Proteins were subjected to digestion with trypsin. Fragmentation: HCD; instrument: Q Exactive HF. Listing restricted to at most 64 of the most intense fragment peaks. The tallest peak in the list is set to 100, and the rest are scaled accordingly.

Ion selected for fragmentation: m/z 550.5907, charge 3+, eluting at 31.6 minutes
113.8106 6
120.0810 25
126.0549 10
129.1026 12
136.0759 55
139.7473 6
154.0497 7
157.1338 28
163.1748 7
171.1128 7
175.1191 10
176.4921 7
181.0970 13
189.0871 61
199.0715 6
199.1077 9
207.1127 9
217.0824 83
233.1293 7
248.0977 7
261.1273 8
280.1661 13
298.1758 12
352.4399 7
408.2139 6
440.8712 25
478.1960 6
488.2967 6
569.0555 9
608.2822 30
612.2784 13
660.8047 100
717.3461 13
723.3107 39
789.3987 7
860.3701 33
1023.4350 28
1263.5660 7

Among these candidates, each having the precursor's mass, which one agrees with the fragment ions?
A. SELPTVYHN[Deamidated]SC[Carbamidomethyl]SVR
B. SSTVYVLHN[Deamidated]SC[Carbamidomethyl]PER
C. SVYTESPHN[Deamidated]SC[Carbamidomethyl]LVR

Candidate A, SELPTVYHN[Deamidated]SC[Carbamidomethyl]SVR. Matched b and y ions by option: 10 for A, 1 for B and 1 for C.

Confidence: 99%
Explained peaks: 175.1191: y1 | 261.1273: y4²⁺ | 608.2822: y5 | 723.3107: y6 | 860.3701: y7 | 1023.4350: y8 | 612.2784: y10²⁺ | 660.8047: y11²⁺ | 440.8712: y11³⁺ | 717.3461: y12²⁺ | 217.0824: b2 | 199.0715: b2-H2O | 189.0871: a2 | 171.1128: int. PT-CO | 181.0970: int. PT-H2O | 199.1077: int. PT | 280.1661: int. PTV-H2O | 298.1758: int. PTV | 136.0759: Imm-Y